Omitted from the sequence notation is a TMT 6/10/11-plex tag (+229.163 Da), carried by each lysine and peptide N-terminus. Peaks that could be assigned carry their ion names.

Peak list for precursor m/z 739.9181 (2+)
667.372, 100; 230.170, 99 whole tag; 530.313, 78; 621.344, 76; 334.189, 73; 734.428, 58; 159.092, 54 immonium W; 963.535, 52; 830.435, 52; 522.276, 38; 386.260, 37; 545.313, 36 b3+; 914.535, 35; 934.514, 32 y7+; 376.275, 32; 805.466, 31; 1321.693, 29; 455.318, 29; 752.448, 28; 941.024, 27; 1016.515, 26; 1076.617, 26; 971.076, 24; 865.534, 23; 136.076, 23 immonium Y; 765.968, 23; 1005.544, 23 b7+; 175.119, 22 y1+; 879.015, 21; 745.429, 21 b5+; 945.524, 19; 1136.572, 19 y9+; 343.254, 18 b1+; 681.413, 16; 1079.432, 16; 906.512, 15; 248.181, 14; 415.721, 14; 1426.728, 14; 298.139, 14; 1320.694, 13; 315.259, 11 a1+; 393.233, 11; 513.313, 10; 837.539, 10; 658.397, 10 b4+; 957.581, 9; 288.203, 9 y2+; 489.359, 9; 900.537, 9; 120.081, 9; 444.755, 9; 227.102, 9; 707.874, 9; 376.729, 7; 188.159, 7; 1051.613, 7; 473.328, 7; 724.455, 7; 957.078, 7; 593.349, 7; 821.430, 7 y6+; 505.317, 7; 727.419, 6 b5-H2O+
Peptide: LSDISPYWLR, 0.90
Modified residues: only the fixed ones
Calculated mass: 1477.8132 Da
Bond coverage: 7 of 9
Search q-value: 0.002
Neutral mass: 1477.822 Da
Stretches of unproven order: S2-D3, P6-Y7

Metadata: The analysed material came from Drosophila melanogaster. Experimental condition: run type: fraction series; strain: w1118; material: thorax (skeletal muscle), male; mixed conditions: age 1 week and 8 weeks; fraction: 8. Enzyme used for proteolysis: trypsin. Fragmentation: HCD; instrument: Orbitrap Fusion.